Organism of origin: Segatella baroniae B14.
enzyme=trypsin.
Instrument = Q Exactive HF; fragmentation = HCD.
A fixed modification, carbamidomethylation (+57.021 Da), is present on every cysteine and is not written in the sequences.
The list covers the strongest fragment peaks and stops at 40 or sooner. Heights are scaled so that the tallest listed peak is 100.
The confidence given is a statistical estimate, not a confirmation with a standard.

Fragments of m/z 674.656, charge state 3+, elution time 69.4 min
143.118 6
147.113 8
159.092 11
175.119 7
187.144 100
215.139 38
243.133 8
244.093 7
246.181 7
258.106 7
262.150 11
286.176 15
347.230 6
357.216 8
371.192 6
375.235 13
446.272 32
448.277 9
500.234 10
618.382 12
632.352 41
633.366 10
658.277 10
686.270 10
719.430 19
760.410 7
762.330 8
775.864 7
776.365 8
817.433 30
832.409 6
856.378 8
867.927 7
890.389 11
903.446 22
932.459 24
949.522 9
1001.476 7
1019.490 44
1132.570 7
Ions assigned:
  159.092 W immonium
  175.119 y1
  215.139 a2
  243.133 b2
  244.093 internal DQ
  258.106 internal EQ
  262.150 y2
  371.192 b3
  375.235 y3
  446.272 y4
  500.234 b4
  632.352 y5
  760.410 y6
  762.330 b6
  817.433 y7
  890.389 b7
  932.459 y8
  1001.476 y9-H2O
  1019.490 y9
  1132.570 y10
Top candidate: IEQEFDQLSDGQWALSR (99%)
PTMs: none | Chemical formula: C88H132N24O31 | Calculated monoisotopic mass: 2020.9490 Da | Bond coverage: 14 of 16 | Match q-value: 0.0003 | Source protein: Uncharacterized protein (PBR_1709, D8DV93) | Position in protein: 325-341 | Precursor neutral mass: 2020.946 Da | Stretches of unproven order: I1-E2, F5-D6